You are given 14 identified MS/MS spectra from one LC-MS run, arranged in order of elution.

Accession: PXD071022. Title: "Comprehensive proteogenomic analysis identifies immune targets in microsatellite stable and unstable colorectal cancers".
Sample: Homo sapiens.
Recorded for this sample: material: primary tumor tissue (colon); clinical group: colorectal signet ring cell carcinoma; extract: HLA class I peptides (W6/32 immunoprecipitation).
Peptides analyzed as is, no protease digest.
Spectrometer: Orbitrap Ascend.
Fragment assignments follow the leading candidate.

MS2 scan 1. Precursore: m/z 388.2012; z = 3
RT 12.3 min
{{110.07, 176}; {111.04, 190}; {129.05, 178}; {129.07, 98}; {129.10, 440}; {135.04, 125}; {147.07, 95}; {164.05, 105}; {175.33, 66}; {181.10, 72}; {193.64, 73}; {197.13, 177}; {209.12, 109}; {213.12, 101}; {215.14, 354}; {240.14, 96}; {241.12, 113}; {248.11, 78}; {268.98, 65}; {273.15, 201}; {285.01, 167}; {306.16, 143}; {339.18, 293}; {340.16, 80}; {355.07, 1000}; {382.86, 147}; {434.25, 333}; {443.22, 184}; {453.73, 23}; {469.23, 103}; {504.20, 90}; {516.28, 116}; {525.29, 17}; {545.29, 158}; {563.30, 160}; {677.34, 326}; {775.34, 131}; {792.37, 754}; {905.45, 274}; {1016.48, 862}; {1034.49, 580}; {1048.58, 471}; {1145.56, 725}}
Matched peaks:
* 306.16 = y(2)+ +RM
* 434.25 = y(3)+ +K
* 563.30 = y(4)+ +E
* 677.34 = y(5)+ +N
* 339.18 = y(5)++
* 792.37 = y(6)+ +D
* 905.45 = y(7)+ +I
* 1034.49 = y(8)+ +E
* 209.12 = y(3)-NH3++
* 545.29 = y(4)-H2O+
* 273.15 = y(4)-H2O++
* 775.34 = y(6)-NH3+
* 1016.48 = y(8)-H2O+
* 240.14 = b(2)-H2O+
* 241.12 = b(2)-NH3+
* 469.23 = b(4)-NH3+
Match: KEIDNEKRM, high
PTMs: none | Monoisotopic mass: 1161.5812 Da | Precursor mass error: +0.5 ppm | Intensity explained: 46% | Cleavages seen: 7 of 8 | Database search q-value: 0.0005 | Stretches of unproven order: R8-M9

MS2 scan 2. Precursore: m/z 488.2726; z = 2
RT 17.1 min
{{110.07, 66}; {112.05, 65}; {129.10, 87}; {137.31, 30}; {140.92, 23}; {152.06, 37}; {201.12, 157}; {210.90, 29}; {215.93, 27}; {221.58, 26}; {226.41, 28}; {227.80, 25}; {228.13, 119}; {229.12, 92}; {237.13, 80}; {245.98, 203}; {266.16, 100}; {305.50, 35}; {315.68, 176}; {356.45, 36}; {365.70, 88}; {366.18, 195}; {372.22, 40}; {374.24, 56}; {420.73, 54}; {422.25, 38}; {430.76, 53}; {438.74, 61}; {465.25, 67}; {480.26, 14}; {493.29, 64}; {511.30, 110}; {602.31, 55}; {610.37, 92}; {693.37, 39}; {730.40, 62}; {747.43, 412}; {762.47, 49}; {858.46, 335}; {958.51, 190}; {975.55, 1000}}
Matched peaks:
* 374.24 = y(3)+ +KQV
* 511.30 = y(4)+ +H
* 610.37 = y(5)+ +V
* 747.43 = y(6)+ +H
* 430.76 = y(7)++ +I
* 229.12 = b(2)+ +DI
* 366.18 = b(3)+ +H
* 465.25 = b(4)+ +V
* 602.31 = b(5)+ +H
* 730.40 = b(6)+ +K
* 365.70 = b(6)++
* 858.46 = b(7)+ +Q
* 228.13 = y(2)-H2O+
* 493.29 = y(4)-H2O+
* 422.25 = y(7)-NH3++
* 420.73 = b(7)-H2O++
* 201.12 = a(2)+
* 237.13 = internal HV
* 266.16 = internal HK
* 110.07 = imm H
Match: DIHVHKQV, high
PTMs: none | Monoisotopic mass: 974.5298 Da | Precursor mass error: +0.9 ppm | Intensity explained: 51% | Cleavages seen: 7 of 7 | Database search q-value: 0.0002 | Stretches of unproven order: none

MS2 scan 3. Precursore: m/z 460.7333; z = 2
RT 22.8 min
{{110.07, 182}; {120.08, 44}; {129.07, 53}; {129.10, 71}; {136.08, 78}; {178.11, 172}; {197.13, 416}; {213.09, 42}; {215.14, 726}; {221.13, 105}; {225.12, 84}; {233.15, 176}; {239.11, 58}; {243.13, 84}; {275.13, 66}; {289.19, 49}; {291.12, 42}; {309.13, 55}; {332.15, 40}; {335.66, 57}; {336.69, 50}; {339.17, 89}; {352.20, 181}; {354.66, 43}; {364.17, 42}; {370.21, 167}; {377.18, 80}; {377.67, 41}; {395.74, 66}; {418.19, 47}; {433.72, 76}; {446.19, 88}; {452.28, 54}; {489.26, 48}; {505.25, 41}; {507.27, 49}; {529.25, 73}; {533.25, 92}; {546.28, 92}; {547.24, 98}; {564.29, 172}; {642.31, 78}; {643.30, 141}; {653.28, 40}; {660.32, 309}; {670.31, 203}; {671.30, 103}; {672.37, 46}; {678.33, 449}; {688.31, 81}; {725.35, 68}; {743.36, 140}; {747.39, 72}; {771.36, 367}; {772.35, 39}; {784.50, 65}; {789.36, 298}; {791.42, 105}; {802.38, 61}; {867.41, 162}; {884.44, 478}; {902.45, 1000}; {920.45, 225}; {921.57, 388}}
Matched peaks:
* 233.15 = y(2)+ +TL
* 370.21 = y(3)+ +H
* 507.27 = y(4)+ +H
* 564.29 = y(5)+ +G
* 678.33 = y(6)+ +N
* 791.42 = y(7)+ +L
* 243.13 = b(2)+ +EL
* 688.31 = b(6)+
* 789.36 = b(7)+ +T
* 352.20 = y(3)-H2O+
* 489.26 = y(4)-H2O+
* 546.28 = y(5)-H2O+
* 660.32 = y(6)-H2O+
* 225.12 = b(2)-H2O+
* 339.17 = b(3)-H2O+
* 533.25 = b(5)-H2O+
* 670.31 = b(6)-H2O+
* 335.66 = b(6)-H2O++
* 771.36 = b(7)-H2O+
* 215.14 = a(2)+
* 920.45 = p+
* 239.11 = internal HT
* 275.13 = internal HH
* 309.13 = internal NGH
* 332.15 = internal GHH
* 446.19 = internal NGHH
* 110.07 = imm H
Match: ELNGHHTL, high
PTMs: none | Monoisotopic mass: 919.4512 Da | Precursor mass error: +0.9 ppm | Intensity explained: 49% | Cleavages seen: 7 of 7 | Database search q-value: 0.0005 | Stretches of unproven order: none

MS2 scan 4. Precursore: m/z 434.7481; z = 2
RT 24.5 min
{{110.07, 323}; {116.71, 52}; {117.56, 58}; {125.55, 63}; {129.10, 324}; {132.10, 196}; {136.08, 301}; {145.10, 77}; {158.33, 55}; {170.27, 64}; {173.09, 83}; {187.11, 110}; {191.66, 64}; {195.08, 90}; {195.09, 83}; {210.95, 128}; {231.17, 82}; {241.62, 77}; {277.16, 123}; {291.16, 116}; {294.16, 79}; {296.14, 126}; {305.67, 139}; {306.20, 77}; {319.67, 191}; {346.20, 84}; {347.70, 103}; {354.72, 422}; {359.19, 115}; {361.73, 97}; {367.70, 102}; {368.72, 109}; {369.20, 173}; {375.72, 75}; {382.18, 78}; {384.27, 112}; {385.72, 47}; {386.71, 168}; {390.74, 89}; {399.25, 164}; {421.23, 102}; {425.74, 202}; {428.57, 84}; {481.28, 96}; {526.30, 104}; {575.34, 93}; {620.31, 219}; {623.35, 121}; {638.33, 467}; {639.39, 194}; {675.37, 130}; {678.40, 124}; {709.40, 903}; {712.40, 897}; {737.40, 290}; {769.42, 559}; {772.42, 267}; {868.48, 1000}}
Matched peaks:
* 132.10 = y(1)+ +L
* 231.17 = y(2)+ +V
* 346.20 = y(3)+ +D
* 575.34 = y(5)+ +TK
* 712.40 = y(6)+ +H
* 769.42 = y(7)+ +G
* 294.16 = b(3)+ +VGH
* 638.33 = b(6)+ +TKD
* 319.67 = b(6)++
* 737.40 = b(7)+ +V
* 369.20 = b(7)++
* 347.70 = y(6)-H2O++
* 620.31 = b(6)-H2O+
* 129.10 = a(2)+
* 709.40 = a(7)+
* 425.74 = p-H2O++
* 296.14 = internal GHT
* 110.07 = imm H
Match: VGHTKDVL, high
PTMs: none | Monoisotopic mass: 867.4814 Da | Precursor mass error: +0.3 ppm | Intensity explained: 49% | Cleavages seen: 6 of 7 | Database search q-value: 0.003 | Stretches of unproven order: T4-K5

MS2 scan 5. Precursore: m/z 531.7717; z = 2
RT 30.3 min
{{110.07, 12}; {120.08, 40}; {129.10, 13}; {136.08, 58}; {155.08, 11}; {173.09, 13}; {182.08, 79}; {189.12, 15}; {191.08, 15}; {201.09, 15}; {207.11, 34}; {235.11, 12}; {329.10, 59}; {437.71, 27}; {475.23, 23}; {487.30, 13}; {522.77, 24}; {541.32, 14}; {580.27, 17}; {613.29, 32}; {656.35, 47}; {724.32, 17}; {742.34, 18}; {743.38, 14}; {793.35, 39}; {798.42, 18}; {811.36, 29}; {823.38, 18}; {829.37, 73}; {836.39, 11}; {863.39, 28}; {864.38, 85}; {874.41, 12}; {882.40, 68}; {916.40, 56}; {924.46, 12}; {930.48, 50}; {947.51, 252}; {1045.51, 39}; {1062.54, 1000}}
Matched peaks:
* 189.12 = y(2)+ +GL
* 947.51 = y(8)+
* 656.35 = b(5)+
* 743.38 = b(6)+ +S
* 874.41 = b(7)+ +M
* 437.71 = b(7)++
* 930.48 = y(8)-NH3+
* 522.77 = p-H2O++
* 1062.54 = p+
Match: DQRQKSMGL, high
PTMs: none | Monoisotopic mass: 1061.5288 Da | Precursor mass error: +0.1 ppm | Intensity explained: 60% | Cleavages seen: 4 of 8 | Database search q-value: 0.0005 | Stretches of unproven order: Q2-K5, G8-L9
Probable second peptide in the scan: AELEHGSSAY (2+), giving y(1)+ 182.08, b(2)+ 201.09, b(5)+ 580.27, b(7)+ 724.32, b(8)+ 811.36, y(8)+ 863.39, b(9)+ 882.40

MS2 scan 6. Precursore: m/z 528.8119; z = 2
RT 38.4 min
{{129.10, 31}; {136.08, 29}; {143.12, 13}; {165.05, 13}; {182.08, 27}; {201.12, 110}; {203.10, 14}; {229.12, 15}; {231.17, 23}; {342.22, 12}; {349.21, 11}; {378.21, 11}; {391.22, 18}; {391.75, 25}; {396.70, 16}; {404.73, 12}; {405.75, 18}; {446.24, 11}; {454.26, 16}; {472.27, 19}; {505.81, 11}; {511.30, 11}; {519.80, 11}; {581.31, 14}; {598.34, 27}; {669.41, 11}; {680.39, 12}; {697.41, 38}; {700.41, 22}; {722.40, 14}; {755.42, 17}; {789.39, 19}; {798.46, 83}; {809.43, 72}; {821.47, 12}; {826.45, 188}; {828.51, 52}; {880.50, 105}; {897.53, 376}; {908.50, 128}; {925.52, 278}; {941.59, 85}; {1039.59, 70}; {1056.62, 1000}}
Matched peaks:
* 231.17 = y(2)+ +VL
* 700.41 = y(6)+
* 828.51 = y(7)+ +K
* 941.59 = y(8)+ +L
* 229.12 = b(2)+ +DL
* 755.42 = b(6)+
* 378.21 = b(6)++
* 826.45 = b(7)+ +A
* 925.52 = b(8)+ +V
* 809.43 = b(7)-NH3+
* 404.73 = b(7)-H2O++
* 908.50 = b(8)-NH3+
* 454.26 = b(8)-H2O++
* 201.12 = a(2)+
* 798.46 = a(7)+
* 897.53 = a(8)+
* 519.80 = p-H2O++
* 1056.62 = p+
Match: DLKRQNAVL, high
PTMs: none | Monoisotopic mass: 1055.6087 Da | Precursor mass error: +0.5 ppm | Intensity explained: 81% | Cleavages seen: 6 of 8 | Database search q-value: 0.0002 | Stretches of unproven order: R4-N6

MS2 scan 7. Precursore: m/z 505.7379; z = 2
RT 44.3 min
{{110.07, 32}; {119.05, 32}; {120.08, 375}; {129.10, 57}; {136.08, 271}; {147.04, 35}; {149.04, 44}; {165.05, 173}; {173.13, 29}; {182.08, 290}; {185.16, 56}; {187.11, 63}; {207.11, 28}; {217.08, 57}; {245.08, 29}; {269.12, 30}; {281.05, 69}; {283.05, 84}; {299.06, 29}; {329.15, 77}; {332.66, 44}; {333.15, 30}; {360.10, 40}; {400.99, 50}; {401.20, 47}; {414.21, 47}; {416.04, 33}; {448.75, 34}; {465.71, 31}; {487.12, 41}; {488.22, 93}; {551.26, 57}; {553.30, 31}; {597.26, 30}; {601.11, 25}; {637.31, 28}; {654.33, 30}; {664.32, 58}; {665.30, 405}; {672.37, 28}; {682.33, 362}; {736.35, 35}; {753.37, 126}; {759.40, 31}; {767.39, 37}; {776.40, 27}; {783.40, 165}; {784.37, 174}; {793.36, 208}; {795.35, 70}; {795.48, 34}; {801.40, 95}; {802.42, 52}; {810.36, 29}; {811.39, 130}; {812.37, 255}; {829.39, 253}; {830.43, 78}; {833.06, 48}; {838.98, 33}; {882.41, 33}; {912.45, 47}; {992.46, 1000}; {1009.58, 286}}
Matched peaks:
* 182.08 = y(1)+ +Y
* 329.15 = y(2)+ +F
* 597.26 = y(5)+ +PGN
* 753.37 = y(6)+ +R
* 882.41 = y(7)+ +E
* 414.21 = b(3)+ +QER
* 682.33 = b(6)+ +PGN
* 829.39 = b(7)+ +F
* 736.35 = y(6)-NH3+
* 551.26 = b(5)-NH3+
* 664.32 = b(6)-H2O+
* 665.30 = b(6)-NH3+
* 332.66 = b(6)-H2O++
* 333.15 = b(6)-NH3++
* 811.39 = b(7)-H2O+
* 812.37 = b(7)-NH3+
* 654.33 = a(6)+
* 801.40 = a(7)+
* 269.12 = internal PGN
* 120.08 = imm F
* 136.08 = imm Y
Match: QERPGNFY, high
PTMs: none | Monoisotopic mass: 1009.4617 Da | Precursor mass error: -0.5 ppm | Intensity explained: 46% | Cleavages seen: 5 of 7 | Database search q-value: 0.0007 | Stretches of unproven order: P4-N6

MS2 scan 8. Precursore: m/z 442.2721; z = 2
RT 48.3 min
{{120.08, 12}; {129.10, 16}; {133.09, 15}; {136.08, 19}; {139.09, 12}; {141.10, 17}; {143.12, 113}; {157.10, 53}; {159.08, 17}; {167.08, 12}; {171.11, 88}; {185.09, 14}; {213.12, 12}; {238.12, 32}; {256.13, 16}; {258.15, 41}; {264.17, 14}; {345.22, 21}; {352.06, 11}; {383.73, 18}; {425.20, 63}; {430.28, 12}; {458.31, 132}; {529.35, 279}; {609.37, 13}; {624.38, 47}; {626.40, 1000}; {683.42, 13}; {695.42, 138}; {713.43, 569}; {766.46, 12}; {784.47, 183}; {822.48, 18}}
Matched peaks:
* 345.22 = y(3)+ +RAV
* 458.31 = y(4)+ +L
* 529.35 = y(5)+ +A
* 626.40 = y(6)+ +P
* 713.43 = y(7)+ +S
* 784.47 = y(8)+ +A
* 171.11 = b(2)+ +VA
* 258.15 = b(3)+ +S
* 695.42 = b(7)+
* 766.46 = b(8)+ +A
* 383.73 = b(8)++
* 609.37 = y(6)-NH3+
* 143.12 = a(2)+
* 157.10 = internal SP-CO
* 159.08 = internal AS
* 167.08 = internal SP-H2O
* 185.09 = internal SP
* 238.12 = internal ASP-H2O
* 256.13 = internal ASP
Match: VASPALRAV, high
PTMs: none | Monoisotopic mass: 882.5287 Da | Precursor mass error: +1.1 ppm | Intensity explained: 91% | Cleavages seen: 8 of 8 | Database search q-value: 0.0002 | Stretches of unproven order: none

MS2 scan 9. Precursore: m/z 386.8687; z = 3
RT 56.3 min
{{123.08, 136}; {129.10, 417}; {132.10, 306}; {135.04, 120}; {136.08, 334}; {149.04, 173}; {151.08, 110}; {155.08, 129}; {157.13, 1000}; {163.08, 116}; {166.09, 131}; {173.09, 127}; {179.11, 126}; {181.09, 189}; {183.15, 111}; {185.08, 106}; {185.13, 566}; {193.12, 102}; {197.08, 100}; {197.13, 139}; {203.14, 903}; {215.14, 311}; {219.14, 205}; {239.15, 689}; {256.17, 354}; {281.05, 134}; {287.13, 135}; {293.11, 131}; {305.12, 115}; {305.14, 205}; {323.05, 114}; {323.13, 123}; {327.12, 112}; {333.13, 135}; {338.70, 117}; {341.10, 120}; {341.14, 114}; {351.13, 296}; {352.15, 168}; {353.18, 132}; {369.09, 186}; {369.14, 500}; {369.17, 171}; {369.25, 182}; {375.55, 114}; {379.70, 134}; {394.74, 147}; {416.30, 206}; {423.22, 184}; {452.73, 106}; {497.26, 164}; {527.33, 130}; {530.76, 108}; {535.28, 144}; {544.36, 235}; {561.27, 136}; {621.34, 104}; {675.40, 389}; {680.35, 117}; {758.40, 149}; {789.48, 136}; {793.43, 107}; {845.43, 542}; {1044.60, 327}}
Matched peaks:
* 166.09 = y(1)+ +F
* 352.15 = y(3)+ +EG
* 621.34 = y(5)+ +RL
* 758.40 = y(6)+ +H
* 379.70 = y(6)++
* 845.43 = y(7)+ +S
* 423.22 = y(7)++
* 497.26 = b(9)++
* 535.28 = y(9)-H2O++
* 173.09 = a(2)+
Match: AEISHRLEGF, fairly high
PTMs: none | Monoisotopic mass: 1157.5829 Da | Precursor mass error: +1.2 ppm | Intensity explained: 13% | Cleavages seen: 5 of 9 | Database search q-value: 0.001 | Stretches of unproven order: A1-I3, R6-L7, E8-G9

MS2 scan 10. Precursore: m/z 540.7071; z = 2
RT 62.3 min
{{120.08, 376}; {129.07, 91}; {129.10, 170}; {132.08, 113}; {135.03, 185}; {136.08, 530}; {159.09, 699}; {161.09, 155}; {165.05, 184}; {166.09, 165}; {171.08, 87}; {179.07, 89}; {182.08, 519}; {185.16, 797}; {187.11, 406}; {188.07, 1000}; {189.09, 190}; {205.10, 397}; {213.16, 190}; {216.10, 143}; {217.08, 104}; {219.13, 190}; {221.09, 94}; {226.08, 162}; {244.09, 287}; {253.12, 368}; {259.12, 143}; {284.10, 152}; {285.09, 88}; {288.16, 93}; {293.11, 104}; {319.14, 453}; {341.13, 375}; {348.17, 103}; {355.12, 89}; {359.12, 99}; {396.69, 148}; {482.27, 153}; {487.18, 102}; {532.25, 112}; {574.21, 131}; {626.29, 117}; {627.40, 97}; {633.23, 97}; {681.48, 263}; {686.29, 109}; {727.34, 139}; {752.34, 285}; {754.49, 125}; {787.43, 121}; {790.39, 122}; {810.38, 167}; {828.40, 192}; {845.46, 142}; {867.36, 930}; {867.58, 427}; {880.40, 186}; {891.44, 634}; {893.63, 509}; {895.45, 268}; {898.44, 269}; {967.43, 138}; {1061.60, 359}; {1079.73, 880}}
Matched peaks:
* 205.10 = y(1)+ +W
* 319.14 = y(2)+ +N
* 244.09 = b(2)+ +NE
* 487.18 = b(4)+ +DQ
* 574.21 = b(5)+ +S
* 226.08 = b(2)-H2O+
* 216.10 = a(2)+
* 159.09 = imm W
Match: NEDQSMGNW, fairly high
PTMs: none | Monoisotopic mass: 1079.3978 Da | Precursor mass error: +1.7 ppm | Intensity explained: 14% | Cleavages seen: 5 of 8 | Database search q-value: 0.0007 | Stretches of unproven order: N1-E2, D3-Q4, M6-G7
Probable second peptide in the scan: LVDGYNVHY (2+), giving y(1)+ 182.08, b(2)+ 213.16, y(4)+ 532.25, y(6)+ 752.34, y(7)+ 867.36, b(8)+ 898.44

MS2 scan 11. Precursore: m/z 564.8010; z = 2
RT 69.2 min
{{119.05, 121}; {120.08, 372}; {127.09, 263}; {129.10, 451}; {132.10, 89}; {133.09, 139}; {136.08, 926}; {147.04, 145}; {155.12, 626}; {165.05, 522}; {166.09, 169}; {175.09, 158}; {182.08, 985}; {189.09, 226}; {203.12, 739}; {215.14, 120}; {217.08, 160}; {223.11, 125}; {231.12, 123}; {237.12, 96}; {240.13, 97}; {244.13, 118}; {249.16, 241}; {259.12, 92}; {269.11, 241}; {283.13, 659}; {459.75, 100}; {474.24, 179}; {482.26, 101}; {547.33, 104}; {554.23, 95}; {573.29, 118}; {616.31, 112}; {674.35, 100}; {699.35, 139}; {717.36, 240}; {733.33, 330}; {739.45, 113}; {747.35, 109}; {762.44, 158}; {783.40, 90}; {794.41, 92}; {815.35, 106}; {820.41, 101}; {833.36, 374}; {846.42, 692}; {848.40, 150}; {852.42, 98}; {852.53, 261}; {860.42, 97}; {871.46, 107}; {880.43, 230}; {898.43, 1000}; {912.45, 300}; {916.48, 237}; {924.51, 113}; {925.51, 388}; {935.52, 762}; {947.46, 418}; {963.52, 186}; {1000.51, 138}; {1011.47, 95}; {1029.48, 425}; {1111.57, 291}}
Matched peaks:
* 166.09 = y(1)+ +F
* 871.46 = y(7)+
* 1000.51 = y(8)+ +E
* 963.52 = b(8)+
* 482.26 = b(8)++
* 240.13 = b(2)-H2O+
* 935.52 = a(8)+
* 120.08 = imm F
* 136.08 = imm Y
Match: KEDVKSYLF, fairly high
PTMs: none | Monoisotopic mass: 1127.5863 Da | Precursor mass error: +1.0 ppm | Intensity explained: 17% | Cleavages seen: 3 of 8 | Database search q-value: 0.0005 | Stretches of unproven order: D3-L8
Probable second peptide in the scan: VMDKMQLTY (2+), giving y(1)+ 182.08, b(2)+ 231.12, y(2)+ 283.13, b(4)+ 474.24, b(7)+ 846.42, y(7)+ 898.43, y(8)+ 1029.48

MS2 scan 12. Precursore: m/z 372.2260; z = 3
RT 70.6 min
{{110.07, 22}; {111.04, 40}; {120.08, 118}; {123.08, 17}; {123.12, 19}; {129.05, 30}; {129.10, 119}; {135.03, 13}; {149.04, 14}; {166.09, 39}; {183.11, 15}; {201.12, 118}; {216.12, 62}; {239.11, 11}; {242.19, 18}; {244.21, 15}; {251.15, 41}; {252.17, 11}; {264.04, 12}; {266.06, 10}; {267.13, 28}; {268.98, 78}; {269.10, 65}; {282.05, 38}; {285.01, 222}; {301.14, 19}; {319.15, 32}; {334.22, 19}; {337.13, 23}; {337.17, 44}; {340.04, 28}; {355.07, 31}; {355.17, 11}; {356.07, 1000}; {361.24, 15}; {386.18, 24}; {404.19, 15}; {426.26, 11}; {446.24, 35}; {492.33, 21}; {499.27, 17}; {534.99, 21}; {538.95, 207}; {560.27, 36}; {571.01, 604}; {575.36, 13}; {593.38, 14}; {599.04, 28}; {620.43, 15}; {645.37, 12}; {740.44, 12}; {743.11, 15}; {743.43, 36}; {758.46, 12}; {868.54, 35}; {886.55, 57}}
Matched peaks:
* 242.19 = b(2)+ +KI
* 492.33 = b(4)+ +IH
* 620.43 = b(5)+ +K
* 361.24 = b(6)++ +T
* 868.54 = b(7)+ +F
* 426.26 = b(7)-NH3++
* 110.07 = imm H
* 120.08 = imm F
Match: KIIHKTFVE, fairly high
PTMs: none | Monoisotopic mass: 1113.6546 Da | Precursor mass error: +1.4 ppm | Intensity explained: 7% | Cleavages seen: 5 of 8 | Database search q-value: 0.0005 | Stretches of unproven order: K1-I2, I3-H4, V8-E9

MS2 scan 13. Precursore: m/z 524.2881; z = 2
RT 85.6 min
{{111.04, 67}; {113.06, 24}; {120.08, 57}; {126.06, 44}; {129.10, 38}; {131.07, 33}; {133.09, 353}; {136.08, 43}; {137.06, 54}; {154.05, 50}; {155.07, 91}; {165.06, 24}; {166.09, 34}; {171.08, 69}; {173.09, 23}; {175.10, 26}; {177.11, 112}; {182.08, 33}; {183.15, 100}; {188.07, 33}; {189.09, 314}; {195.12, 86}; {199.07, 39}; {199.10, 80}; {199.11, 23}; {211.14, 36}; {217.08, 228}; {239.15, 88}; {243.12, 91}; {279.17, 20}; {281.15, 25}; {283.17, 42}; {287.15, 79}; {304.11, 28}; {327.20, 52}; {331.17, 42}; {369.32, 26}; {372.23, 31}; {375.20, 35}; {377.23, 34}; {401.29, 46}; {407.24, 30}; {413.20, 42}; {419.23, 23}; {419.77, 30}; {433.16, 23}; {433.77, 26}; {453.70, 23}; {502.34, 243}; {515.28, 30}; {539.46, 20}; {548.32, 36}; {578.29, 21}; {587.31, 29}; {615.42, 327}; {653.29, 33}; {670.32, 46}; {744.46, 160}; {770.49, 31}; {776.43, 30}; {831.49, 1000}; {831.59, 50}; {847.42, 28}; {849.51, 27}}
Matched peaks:
* 401.29 = y(3)+ +RLL
* 502.34 = y(4)+ +T
* 615.42 = y(5)+ +L
* 744.46 = y(6)+ +E
* 831.49 = y(7)+ +S
* 217.08 = b(2)+ +SE
* 304.11 = b(3)+ +S
* 433.16 = b(4)+ +E
* 407.24 = y(7)-H2O++
* 199.07 = b(2)-H2O+
* 189.09 = a(2)+
* 515.28 = p-H2O++
Match: SESELTRLL, high
PTMs: none | Monoisotopic mass: 1046.5608 Da | Precursor mass error: +0.8 ppm | Intensity explained: 49% | Cleavages seen: 5 of 8 | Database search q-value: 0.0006 | Stretches of unproven order: S1-E2, R7-L9

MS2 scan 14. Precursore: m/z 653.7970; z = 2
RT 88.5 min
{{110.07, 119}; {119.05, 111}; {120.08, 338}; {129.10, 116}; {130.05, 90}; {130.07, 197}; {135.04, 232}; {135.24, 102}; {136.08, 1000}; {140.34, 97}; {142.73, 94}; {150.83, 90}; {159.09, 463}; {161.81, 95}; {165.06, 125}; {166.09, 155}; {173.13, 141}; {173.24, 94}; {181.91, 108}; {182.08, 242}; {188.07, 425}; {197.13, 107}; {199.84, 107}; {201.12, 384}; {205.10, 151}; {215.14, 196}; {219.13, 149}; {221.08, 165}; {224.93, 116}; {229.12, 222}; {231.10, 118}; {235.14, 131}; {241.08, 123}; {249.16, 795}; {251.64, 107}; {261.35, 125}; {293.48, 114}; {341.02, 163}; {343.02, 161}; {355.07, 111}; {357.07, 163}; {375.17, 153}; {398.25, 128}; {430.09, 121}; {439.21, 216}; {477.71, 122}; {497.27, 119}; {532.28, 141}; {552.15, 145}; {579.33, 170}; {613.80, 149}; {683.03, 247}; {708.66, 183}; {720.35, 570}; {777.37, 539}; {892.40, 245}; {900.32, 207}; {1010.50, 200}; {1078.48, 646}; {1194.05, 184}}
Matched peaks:
* 205.10 = y(1)+ +W
* 439.21 = y(3)+ +PH
* 720.35 = y(6)+ +PPS
* 777.37 = y(7)+ +G
* 892.40 = y(8)+ +D
* 1078.48 = y(9)+ +W
* 229.12 = b(2)+ +VE
* 201.12 = a(2)+
* 110.07 = imm H
* 159.09 = imm W
Match: VEWDGPPSPHW, high
PTMs: none | Monoisotopic mass: 1305.5778 Da | Precursor mass error: +1.2 ppm | Intensity explained: 28% | Cleavages seen: 6 of 10 | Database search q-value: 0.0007 | Stretches of unproven order: V1-E2, P6-S8, P9-H10